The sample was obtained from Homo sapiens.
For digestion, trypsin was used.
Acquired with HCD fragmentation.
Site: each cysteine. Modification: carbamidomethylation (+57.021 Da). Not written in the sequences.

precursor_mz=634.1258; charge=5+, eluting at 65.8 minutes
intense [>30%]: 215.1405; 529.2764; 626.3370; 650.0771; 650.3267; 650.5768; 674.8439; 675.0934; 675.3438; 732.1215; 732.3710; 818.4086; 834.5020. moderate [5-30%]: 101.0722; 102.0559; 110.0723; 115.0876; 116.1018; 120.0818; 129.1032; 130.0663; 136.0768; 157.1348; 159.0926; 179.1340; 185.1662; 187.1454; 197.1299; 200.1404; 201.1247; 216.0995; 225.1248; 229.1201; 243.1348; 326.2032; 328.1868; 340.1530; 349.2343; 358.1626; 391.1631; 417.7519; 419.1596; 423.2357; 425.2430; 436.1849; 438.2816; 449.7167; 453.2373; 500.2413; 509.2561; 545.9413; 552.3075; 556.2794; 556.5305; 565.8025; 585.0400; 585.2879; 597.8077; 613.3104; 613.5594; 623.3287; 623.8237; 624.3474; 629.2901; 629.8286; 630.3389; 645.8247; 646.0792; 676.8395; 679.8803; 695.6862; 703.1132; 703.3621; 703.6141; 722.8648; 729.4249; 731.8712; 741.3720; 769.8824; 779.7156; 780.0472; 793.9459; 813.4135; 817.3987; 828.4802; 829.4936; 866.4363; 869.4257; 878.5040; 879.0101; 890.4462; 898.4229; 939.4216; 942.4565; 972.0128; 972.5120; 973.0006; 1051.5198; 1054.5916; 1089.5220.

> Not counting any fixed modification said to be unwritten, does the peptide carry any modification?
None.

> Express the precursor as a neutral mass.
Applying (m/z − 1.00728) × 5 yields 3165.593 Da.

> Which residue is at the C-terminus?
That is arginine (R).

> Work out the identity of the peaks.
a1 102.0559 | imm(H) 110.0723 | imm(F) 120.0818 | imm(Y) 136.0768 | imm(W) 159.0926 | a2 215.1405 | b2-H2O 225.1248 | b2 243.1348 | DLV internal 328.1868 | b3-H2O 340.1530 | b3 358.1626 | y8++ 423.2357 | b4-H2O 453.2373 | y10++ 529.2764 | y15+++ 545.9413 | b5-H2O 552.3075 | y11++ 597.8077 | y13++ 676.8395 | y19+++ 695.6862 | y20+++ 741.3720 | y14++ 769.8824 | y21+++ 779.7156 | y21+++ M+1 780.0472 | y22+++ 817.3987 | y15++ 818.4086 | y23+++ 866.4363

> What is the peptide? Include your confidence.
1. ELDLVFLDHSYAKPWSAHPDASSARPTR, 0.99

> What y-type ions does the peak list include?
y8, y10, y11, y13, y14, y15, y19, y20, y21, y22 and y23.